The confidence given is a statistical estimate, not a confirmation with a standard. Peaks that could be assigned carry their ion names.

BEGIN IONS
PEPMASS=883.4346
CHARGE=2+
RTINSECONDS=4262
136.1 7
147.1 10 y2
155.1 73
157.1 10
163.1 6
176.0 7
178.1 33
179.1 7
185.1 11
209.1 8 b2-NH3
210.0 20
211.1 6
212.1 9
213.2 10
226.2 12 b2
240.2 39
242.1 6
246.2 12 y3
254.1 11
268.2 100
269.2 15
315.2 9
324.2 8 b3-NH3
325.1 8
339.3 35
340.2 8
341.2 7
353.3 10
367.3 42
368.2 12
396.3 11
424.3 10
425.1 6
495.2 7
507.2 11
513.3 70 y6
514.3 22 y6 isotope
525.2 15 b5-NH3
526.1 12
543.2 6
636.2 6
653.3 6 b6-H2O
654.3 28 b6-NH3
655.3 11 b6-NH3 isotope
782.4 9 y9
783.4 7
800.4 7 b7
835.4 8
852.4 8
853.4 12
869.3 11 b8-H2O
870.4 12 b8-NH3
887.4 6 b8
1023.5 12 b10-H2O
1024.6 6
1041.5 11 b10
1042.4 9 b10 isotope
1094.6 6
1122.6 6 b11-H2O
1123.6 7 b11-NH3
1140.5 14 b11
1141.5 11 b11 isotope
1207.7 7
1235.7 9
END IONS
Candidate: QPDSNEESPGVIPGIVGA 99%
Mods: none; Chemical formula: C75H120N20O29; Calculated mass: 1764.8530 Da; Precursor mass error: +0.9 ppm; Matched intensity: 34%; Bonds covered: 9 of 17; Order not shown by the fragments: Q1-P2, D3-E7, P13-I15, G17-A18

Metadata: For digestion, trypsin was used. For these spectra the fragmentation method was HCD. Low-resolution MS/MS; allow 0.5 m/z on fragment masses.